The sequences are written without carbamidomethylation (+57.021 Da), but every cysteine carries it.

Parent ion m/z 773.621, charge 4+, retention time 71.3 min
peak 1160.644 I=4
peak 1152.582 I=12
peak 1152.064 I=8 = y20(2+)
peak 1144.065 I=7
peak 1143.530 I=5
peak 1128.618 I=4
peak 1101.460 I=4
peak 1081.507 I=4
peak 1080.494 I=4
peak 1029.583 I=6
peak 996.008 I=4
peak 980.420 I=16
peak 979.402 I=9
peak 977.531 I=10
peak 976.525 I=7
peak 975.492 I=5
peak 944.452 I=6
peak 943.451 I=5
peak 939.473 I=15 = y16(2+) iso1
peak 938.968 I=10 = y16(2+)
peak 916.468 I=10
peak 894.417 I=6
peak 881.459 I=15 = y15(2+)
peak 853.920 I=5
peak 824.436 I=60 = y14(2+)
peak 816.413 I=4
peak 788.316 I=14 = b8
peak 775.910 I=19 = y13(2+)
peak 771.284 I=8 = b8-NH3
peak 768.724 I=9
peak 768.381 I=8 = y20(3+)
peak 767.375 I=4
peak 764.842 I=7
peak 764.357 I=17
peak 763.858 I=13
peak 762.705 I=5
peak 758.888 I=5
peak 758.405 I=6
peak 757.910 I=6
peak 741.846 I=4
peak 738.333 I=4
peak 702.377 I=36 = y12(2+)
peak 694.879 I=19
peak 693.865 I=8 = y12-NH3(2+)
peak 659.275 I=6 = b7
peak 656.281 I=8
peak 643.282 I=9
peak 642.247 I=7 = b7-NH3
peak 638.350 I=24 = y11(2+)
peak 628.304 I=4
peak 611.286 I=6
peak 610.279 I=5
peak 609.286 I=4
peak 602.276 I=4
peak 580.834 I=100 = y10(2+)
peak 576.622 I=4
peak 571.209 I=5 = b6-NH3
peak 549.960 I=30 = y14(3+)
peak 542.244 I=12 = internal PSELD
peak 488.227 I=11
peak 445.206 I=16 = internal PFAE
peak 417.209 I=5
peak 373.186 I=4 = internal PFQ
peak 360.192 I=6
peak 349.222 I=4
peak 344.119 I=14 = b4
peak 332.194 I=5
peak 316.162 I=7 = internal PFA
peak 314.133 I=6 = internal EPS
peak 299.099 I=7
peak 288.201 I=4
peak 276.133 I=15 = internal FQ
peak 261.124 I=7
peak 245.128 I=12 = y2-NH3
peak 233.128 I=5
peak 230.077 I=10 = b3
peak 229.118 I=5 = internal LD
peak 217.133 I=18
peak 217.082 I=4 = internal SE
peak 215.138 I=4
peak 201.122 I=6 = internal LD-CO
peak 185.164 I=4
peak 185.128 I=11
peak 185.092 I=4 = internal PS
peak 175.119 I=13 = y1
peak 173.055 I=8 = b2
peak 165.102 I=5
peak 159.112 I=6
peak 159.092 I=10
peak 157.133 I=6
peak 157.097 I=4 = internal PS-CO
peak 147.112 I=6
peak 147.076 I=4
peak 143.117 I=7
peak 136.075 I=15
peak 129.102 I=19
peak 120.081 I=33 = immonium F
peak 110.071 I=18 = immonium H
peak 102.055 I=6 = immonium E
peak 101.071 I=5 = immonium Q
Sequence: DGGNPFAEPSELDNPFQDPAVIQHRPSR as its M+1 isotope
Confidence: 65%
Alternative assignments: DGGNPFAEPSELDN[+0.9840]PFQDPAVIQHRPSR (confidence 10%)
Deamidation and a 13C precursor both add about 1 Da.

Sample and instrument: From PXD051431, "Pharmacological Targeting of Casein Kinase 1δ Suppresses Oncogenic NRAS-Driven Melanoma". In terms of species, the sample is from Homo sapiens. FLAG-S tandem affinity purification (anti-FLAG gel, 3xFLAG elution, S-protein agarose), on-bead reduction, alkylation, trypsin digestion, C18 desalting; EASY-nLC 1200 with Orbitrap mass spectrometer, MaxQuant search against human UniProt. Sample conditions: material: cells; treatment: bait: FLAG-S-USP46; extract: tandem affinity purification (anti-FLAG then S-protein). Cleaved with trypsin. Fragmentation was carried out by HCD, with Q Exactive as the instrument.